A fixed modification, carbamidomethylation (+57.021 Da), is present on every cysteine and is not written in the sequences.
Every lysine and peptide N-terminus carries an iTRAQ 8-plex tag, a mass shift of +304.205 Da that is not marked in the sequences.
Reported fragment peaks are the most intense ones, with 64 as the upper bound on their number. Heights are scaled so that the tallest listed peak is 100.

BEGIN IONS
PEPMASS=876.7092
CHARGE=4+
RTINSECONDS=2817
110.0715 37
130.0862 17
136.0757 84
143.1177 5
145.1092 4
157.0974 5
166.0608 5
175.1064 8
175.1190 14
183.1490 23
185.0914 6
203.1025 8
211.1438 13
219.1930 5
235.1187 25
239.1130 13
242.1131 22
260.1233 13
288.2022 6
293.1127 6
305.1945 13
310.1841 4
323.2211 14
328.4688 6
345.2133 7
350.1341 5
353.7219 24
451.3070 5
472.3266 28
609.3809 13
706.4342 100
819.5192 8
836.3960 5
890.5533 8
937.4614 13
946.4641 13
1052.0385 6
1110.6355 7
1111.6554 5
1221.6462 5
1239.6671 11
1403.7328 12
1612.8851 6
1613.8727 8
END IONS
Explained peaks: H immonium (110.07) | Y immonium (136.08) | int GV (157.10) | y1 (175.12) | int PI-CO (183.15) | int PI (211.14) | int PH (235.12) | int TH (239.11) | y2 (288.20) | int YE (293.11) | y5^2 (305.19) | y6-NH3^2 (345.21) | int YEG (350.13) | y6^2 (353.72) | y4 (472.33) | y5 (609.38) | y6 (706.43) | y7 (819.52) | y8 (890.55) | b16-H2O^2 (937.46) | b16^2 (946.46) | y10 (1110.64) | y11 (1239.67) | y14 (1612.89)
Proposed peptide: TTGIVM(+15.99)DSGDGVTHTVPIYEGYALPHAILR
How sure: 0.90
Formula: C149[13C]7H247N40[15N]O48S
Precursor mass error: +0.1 ppm
Matched intensity: 75%
Cleavages seen: 10 of 29
Stretches of unproven order: T1-V16, P17-Y19, G21-Y22, A27-I28

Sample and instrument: Digested with trypsin. Spectra were acquired on Q Exactive.